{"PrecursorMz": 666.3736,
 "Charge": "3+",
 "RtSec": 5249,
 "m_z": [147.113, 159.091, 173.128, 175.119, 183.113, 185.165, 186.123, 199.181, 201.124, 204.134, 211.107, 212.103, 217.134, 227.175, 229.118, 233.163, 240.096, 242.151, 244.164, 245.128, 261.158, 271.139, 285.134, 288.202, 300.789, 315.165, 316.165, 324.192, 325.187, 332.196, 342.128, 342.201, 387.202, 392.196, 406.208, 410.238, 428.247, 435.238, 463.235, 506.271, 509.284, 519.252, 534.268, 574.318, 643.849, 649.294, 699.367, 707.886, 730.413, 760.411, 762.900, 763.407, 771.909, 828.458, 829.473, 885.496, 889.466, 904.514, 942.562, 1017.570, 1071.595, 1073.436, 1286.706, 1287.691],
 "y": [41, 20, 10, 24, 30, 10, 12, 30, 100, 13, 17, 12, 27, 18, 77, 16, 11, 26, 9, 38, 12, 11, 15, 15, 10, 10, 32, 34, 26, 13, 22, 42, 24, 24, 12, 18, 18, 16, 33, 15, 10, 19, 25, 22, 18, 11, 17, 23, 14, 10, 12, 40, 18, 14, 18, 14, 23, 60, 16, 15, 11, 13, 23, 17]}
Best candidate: EVLLQQSGAELVRPGSSVK
Est. probability: 99%
Mods: none | Formula: C86H149N25O29 | Calculated monoisotopic mass: 1996.0953 Da | Mass error: +1.8 ppm | Bond coverage: 11 of 18 | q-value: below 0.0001 | From protein: Ig-like domain-containing protein (A0ABK0LAC7) | Position in protein: 1-19 | Taxon: Rattus norvegicus | Order not shown by the fragments: E1-V2, S7-A9, P14-V18
Fragment matches: 147.11 y1; 574.32 y6; 730.41 y7; 829.47 y8; 942.56 y9; 1071.60 y10; 1286.71 y13; 643.85 y13++; 707.89 y14++; 771.91 y15++; 828.46 y16++; 229.12 b2; 342.20 b3; 699.37 y14-NH3++; 762.90 y15-H2O++; 763.41 y15-NH3++; 211.11 b2-H2O; 324.19 b3-H2O; 201.12 a2

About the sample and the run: The biological source of the sample is Rattus norvegicus. Sample details: strain: Sprague-Dawley; material: liver; treatment: disulfiram; dose: 100 mg/kg body weight; medium: standard diet; time: 12 weeks. Digestion was done with trypsin. The measurements used Q Exactive as the mass spectrometer and HCD for fragmentation.